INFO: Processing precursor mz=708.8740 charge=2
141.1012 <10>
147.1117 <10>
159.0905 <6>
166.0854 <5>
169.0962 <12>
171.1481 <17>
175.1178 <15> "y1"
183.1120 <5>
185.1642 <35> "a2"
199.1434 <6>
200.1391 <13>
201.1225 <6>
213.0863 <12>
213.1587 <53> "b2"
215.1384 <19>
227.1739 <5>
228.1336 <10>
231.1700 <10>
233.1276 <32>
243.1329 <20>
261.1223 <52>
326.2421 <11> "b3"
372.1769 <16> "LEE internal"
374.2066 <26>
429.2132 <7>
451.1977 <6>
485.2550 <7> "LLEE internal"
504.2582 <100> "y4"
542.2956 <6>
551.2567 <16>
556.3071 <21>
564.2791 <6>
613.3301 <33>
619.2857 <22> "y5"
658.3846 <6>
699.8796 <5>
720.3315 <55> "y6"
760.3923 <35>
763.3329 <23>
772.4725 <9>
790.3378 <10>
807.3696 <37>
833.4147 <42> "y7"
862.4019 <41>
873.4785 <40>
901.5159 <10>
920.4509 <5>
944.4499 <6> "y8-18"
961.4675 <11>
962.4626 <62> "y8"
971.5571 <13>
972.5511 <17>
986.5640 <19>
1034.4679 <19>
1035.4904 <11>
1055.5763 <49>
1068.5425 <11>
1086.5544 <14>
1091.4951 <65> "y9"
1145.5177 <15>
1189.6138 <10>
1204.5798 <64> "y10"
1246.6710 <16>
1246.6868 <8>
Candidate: VLLEELTDPTMR
Conf.: 99%
Elemental formula: C61H105N15O21S
Intensity explained: 41%
Bond coverage: 8 of 11
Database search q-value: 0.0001
Source protein: Ankyrin repeat and SAM domain-containing protein 1A (ANKS1A, Q92625)
Residues: 167-178
Organism: Homo sapiens
Order taken from the database: V1-L2, P9-M11

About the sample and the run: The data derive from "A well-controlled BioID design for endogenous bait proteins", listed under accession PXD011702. In terms of species, the sample is from Homo sapiens. Experimental condition: strain: HCT116; material: cells; treatment: doxorubicin and biotin; dose: doxorubicin 1 µM; biotin 50 µM; time: 24 h; medium: McCoy's 5A with dialyzed FBS; extract: streptavidin enrichment of biotinylated proteins. Proteolysis: trypsin. The measurements were made on Q Exactive. Peaks come from MaxQuant's processed lists, in which most multiply charged fragments are given as 1+.